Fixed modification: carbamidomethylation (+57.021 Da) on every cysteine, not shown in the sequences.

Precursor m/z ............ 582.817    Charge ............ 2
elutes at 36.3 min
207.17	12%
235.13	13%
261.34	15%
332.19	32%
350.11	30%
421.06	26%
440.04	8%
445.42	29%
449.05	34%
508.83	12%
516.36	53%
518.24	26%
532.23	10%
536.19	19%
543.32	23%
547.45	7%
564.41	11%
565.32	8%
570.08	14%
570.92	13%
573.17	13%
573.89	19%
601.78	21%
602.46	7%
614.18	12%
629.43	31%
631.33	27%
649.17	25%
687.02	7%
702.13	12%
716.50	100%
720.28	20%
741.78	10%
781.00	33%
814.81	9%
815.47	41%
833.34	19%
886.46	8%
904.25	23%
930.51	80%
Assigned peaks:
a(2)	207.17
b(2)	235.13
y(3)	261.34
y(4)	332.19
b(3)	350.11
a(4)	421.06
y(5)	445.42
b(4)	449.05
y(6)	516.36
b(5)-H2O	518.24
b(5)	536.19
y(11)++	547.45
precursor-H2O++	573.89
y(7)	629.43
b(6)-H2O	631.33
b(6)	649.17
y(8)	716.50
b(7)	720.28
y(9)	815.47
b(8)	833.34
b(9)-H2O	886.46
b(9)	904.25
y(10)	930.51
Peptide call: AYDVSIAIAGGK
Est. probability: 99%
PTMs: none; Calculated mass: 1163.6186 Da; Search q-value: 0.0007

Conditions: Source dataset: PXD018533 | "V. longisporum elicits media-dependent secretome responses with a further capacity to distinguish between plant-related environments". The material is from Verticillium longisporum. Peptides were produced with trypsin as the protease. How were the spectra acquired? On LTQ Orbitrap Velos, using CID. The fragment scans are low resolution (about ±0.5 m/z).